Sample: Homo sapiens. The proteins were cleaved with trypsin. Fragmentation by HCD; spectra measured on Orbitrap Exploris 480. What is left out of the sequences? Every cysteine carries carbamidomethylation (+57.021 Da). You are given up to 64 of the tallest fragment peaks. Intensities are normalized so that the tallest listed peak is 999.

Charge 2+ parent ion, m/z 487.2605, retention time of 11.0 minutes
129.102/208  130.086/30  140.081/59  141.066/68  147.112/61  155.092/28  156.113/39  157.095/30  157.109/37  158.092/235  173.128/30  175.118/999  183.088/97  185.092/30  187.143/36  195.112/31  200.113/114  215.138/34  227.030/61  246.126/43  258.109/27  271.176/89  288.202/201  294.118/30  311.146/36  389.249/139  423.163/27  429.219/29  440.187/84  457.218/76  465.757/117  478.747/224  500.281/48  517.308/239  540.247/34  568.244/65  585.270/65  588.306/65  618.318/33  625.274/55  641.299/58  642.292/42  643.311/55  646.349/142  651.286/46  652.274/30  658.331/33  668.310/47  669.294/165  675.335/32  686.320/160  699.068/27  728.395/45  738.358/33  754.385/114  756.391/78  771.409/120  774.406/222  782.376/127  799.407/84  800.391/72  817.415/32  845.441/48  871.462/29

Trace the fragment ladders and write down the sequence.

The 2+ precursor at m/z 487.2605 corresponds to a neutral mass of 972.506 Da.

From a start of water plus a proton (19.018), the y ions read from the C-terminal end:
y1 175.118: +156.100 = R
y2 288.202: +113.084 = L/I
y3 389.249: +101.047 = T
y4 517.308: +128.059 = Q
y5 646.349: +129.041 = E
y6 774.406: +128.057 = Q
Subtracting the last y ion from MH+: 199.11 = a gap, perhaps A + Q

With a proton (1.007) as the starting point, the b ladder from the N-terminus reads:
b ion 200.113: +199.106 = a gap, perhaps A + Q
b ion 457.218: +257.105 = a gap, perhaps A + W, or E + Q
b ion 585.270: +128.052 = Q
b ion 686.320: +101.050 = T
b ion 799.407: +113.087 = L/I
From the last b ion to the whole peptide (MH+, less water): 156.10 = R

Reading, N- to C-terminus: {199.106}QEQTLR (unresolved stretches are given as masses). L stands for leucine or isoleucine, which have the same mass.

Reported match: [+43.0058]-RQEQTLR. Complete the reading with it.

199.106 Da is [+43.0058]-R, whose residues add up to 199.107.
Calculated mass 972.510 Da; observed 972.506 Da.

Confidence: fairly high
Annotation: 175.118 [y1], 288.202 [y2], 389.249 [y3], 517.308 [y4], 646.349 [y5], 774.406 [y6], 200.113 [b1], 457.218 [b3], 585.270 [b4], 686.320 [b5], 799.407 [b6], 157.109 [y1-H2O], 158.092 [y1-NH3], 271.176 [y2-NH3], 500.281 [y4-NH3], 756.391 [y6-H2O], 311.146 [b2-NH3], 440.187 [b3-NH3], 568.244 [b4-NH3], 668.310 [b5-H2O], 669.294 [b5-NH3], 782.376 [b6-NH3], 429.219 [a3], 771.409 [a6], 478.747 [prec-NH3++], 187.143 [internal-TL-CO], 215.138 [internal-TL], 258.109 [internal-QE]